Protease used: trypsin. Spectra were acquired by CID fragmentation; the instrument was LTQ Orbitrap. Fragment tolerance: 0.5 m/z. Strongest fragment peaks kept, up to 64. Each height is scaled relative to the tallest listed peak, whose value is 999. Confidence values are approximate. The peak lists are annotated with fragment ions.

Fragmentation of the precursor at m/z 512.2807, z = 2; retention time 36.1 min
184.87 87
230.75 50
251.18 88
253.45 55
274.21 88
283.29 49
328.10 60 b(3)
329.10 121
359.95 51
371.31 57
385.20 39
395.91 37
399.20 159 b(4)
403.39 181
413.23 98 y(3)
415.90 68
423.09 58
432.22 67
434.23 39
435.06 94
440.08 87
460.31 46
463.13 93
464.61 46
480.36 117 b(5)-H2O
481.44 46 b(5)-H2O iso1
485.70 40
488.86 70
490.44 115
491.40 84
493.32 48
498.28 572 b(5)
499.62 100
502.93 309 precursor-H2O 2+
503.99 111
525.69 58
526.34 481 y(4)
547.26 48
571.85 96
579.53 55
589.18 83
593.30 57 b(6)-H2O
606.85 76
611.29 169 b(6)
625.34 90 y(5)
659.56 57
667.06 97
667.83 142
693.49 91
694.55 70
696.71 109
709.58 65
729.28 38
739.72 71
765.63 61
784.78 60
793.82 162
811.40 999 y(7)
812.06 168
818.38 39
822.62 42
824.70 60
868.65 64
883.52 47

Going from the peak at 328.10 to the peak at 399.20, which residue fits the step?
The distance between the peaks is 71.10, which fits the residue mass of alanine (A), 71.04.

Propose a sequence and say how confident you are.
1. IVDAVIQEH	very high, 99%

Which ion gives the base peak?
The signal at m/z 811.40 corresponds to y(7), namely the last 7 residues (DAVIQEH), charge 1+.

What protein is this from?
Catechol O-methyltransferase (COMT, P21964), residues 99 to 107.